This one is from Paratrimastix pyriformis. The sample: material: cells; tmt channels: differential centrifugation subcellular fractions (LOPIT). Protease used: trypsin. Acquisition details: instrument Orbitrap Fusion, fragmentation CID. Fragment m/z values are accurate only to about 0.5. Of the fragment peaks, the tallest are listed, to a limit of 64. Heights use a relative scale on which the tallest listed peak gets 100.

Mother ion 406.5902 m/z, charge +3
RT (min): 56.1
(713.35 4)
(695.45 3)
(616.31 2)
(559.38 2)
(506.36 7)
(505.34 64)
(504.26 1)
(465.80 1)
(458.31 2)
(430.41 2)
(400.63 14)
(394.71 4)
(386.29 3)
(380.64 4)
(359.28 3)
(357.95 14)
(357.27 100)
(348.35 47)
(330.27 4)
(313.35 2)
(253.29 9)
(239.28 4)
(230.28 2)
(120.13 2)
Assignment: FK(+229.16)PGTVALR
Est. probability: 0.99
Alternatives: none
Modified residues: a TMT 6/10/11-plex tag on K2; Formula: C54[13C]4H97N14[15N]O13; Calculated mass: 1216.7495 Da; Error: -0.6 ppm; Share of listed intensity explained: 90%; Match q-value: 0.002; Neutral mass: 1216.749 Da; Residues whose order the peaks leave open: F1-K2, A7-R9
Ion assignments:
359.28 y3
458.31 y4
559.38 y5
616.31 y6
713.35 y7
357.27 y7++
505.34 b2
253.29 b2++
330.27 b4++
380.64 b5++
430.41 b6++
695.45 y7-H2O
348.35 y7-H2O++
400.63 parent-H2O+++
506.36 b2 isotope